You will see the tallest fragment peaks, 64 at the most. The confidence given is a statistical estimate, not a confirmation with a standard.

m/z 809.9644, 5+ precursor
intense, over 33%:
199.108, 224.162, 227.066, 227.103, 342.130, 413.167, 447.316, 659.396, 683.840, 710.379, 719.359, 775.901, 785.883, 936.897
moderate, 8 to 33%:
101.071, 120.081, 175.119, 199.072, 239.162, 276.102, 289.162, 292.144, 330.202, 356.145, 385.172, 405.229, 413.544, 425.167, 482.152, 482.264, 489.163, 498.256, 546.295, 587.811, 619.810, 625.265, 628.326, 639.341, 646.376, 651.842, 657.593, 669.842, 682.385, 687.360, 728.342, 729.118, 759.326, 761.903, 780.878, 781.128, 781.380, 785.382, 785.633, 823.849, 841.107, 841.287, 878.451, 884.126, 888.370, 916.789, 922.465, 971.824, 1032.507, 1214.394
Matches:
1. (+144.10)-M(+15.99)LPHAPGVQM(+15.99)QAIPEDAIPEES(+79.97)GDEDEEDPDK(+144.10)R [almost certain, 99%]
Modified residues: an iTRAQ 4-plex tag on the N-terminus, oxidation on M1, oxidation on M10, phosphorylation on S22 and an iTRAQ 4-plex tag on K32; Formula: C160[13C]6H262N43[15N]2O66PS2; Calculated monoisotopic mass: 4044.7850 Da; Mass error: +0.2 ppm; Explained intensity: 66%; Bonds covered: 15 of 32; From protein: Histone deacetylase 1 (Hdac1, O09106); Residues: 372-404; Protein's organism: Mus musculus; Measured neutral mass: 4044.786 Da; Residues the ladder does not order: P3-H4, P6-V8, P14-I18, P19-D26, E27-D29, P30-D31
Fragment matches:
m/z 175.12: y1
m/z 447.32: y2
m/z 224.16: y2(2+)
m/z 659.40: y4
m/z 330.20: y4(2+)
m/z 1032.51: y7
m/z 657.59: y15(3+)
m/z 729.12: y31(5+)
m/z 292.14: b1
m/z 405.23: b2
m/z 639.34: b4
m/z 710.38: b5
m/z 482.26: b8(2+)
m/z 546.30: b9(2+)
m/z 619.81: b10(2+)
m/z 683.84: b11(2+)
m/z 719.36: b12(2+)
m/z 775.90: b13(2+)
m/z 759.33: y12-H3PO4(2+)
m/z 823.85: y13-H3PO4(2+)
m/z 888.37: y14-H3PO4(2+)
m/z 936.90: y15-H3PO4(2+)
m/z 646.38: b5-CH4SO
m/z 682.39: a5
m/z 199.11: PE-CO internal
m/z 227.10: PE internal
m/z 276.10: QM(+15.99) internal
m/z 342.13: PED internal
m/z 356.15: PEE internal
m/z 413.17: PEDA internal
m/z 101.07: immonium Q

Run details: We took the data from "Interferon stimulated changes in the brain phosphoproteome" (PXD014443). Sample origin: Mus musculus. Conditions of this sample: material: primary astrocytes; extract: singly phosphorylated peptides; fraction: 2. Peptides were generated by digestion with trypsin. Instrument of acquisition: Q Exactive.